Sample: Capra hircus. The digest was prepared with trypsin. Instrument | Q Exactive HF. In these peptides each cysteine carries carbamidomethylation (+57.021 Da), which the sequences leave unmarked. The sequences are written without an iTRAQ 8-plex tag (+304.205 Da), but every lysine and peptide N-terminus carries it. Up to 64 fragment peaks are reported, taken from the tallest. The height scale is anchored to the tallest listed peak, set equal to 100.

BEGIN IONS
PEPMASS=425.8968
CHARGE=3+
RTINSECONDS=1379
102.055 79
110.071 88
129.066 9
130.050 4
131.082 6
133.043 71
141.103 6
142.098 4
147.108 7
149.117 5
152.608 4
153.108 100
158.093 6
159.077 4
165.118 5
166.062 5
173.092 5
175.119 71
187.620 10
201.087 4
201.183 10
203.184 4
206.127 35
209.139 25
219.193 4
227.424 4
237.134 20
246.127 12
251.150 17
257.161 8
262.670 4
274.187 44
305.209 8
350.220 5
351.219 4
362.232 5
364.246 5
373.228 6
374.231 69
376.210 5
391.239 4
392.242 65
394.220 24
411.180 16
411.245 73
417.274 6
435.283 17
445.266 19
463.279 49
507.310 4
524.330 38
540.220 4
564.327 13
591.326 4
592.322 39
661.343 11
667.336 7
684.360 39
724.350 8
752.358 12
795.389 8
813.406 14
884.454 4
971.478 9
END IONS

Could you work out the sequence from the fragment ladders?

The 3+ precursor at m/z 425.8968 corresponds to a neutral mass of 1274.669 Da.

y series, read from the C-terminus, beginning at water plus a proton (19.018):
y1 175.119: +156.101 = R
y2 274.187: +99.068 = V
y3 411.245: +137.058 = H
y4 524.330: +113.085 = L/I
y5 684.360: +160.030 = C(+57.02)
y6 813.406: +129.046 = E
y7 884.454: +71.048 = A
The gap from the last y ion to the whole peptide (MH+) is 391.22, which corresponds to S with the terminal +304.21

b series from the N-terminal end, starting value H+ (1.007):
b1 392.242: +391.235 = S with the terminal +304.21
b2 463.279: +71.037 = A
b3 592.322: +129.043 = E
b4 752.358: +160.036 = C(+57.02)

It matches SAECLHVR, which is 1274.671 Da by calculation. Telling L from I takes more than these masses.

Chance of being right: 99%
Assignments: 102.055 (imm. E) | 110.071 (imm. H) | 133.043 (imm. C(cam)) | 158.093 (y1-17) | 173.092 (internal AE-28) | 175.119 (y1) | 201.087 (internal AE) | 206.127 (y3^2) | 209.139 (internal HV-28) | 237.134 (internal HV) | 251.150 (internal LH) | 257.161 (y2-17) | 262.670 (y4^2) | 274.187 (y2) | 350.220 (internal LHV) | 364.246 (a1) | 392.242 (b1) | 394.220 (y3-17) | 411.180 (internal CLH) | 411.245 (y3) | 435.283 (a2) | 445.266 (b2-18) | 463.279 (b2) | 507.310 (y4-17) | 524.330 (y4) | 540.220 (internal ECLH) | 564.327 (a3) | 592.322 (b3) | 667.336 (y5-17) | 684.360 (y5) | 752.358 (b4) | 795.389 (y6-18) | 813.406 (y6) | 884.454 (y7)